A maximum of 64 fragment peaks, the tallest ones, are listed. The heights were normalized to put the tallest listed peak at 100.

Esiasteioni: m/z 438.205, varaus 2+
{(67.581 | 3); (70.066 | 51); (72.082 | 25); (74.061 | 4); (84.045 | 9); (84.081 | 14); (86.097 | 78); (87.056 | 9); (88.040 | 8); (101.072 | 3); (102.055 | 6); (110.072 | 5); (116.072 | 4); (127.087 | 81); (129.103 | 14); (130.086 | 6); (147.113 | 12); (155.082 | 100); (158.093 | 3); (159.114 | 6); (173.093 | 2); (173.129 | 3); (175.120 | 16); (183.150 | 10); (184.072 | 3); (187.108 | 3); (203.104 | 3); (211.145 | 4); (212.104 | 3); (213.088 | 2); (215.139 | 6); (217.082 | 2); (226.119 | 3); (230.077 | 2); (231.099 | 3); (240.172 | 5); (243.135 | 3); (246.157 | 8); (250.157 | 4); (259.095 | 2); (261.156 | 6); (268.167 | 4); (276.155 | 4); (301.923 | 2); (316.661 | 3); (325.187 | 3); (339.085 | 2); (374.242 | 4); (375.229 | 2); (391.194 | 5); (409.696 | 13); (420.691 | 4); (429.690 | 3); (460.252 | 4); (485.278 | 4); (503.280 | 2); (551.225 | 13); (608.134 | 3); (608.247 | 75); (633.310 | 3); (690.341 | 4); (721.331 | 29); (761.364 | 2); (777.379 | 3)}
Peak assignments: 155.082 b2; 127.087 a2; 86.097 Imm-L/I; 608.247 y5; 70.066 Imm-P; 721.331 y6; 175.120 y1; 409.696 y7++; 551.225 y4; 183.150 PL-CO internal; 84.045 Imm-E-H2O; 102.055 Imm-E; 240.172 a3; 391.194 y3; 268.167 b3; 211.145 PL internal; 250.157 b3-H2O; 429.690 precursor-NH3++; 325.187 b4; 158.093 y1-NH3; 217.082 SE internal
Best candidate: GPLGC[Carbamidomethyl]SER
Confidence in the match: 99%
Share of listed intensity explained: 71%; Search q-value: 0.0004; Source protein: Cation-independent mannose-6-phosphate receptor (IGF2R, P11717); Precursor neutral mass: 874.395 Da

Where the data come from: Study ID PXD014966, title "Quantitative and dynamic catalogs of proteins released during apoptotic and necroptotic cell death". Material from Homo sapiens was analysed. Conditions of this sample: treatment: vehicle (DMSO); time: 7 h; method: label-free. Enzymatic digestion was performed using trypsin. The fragments were produced by HCD.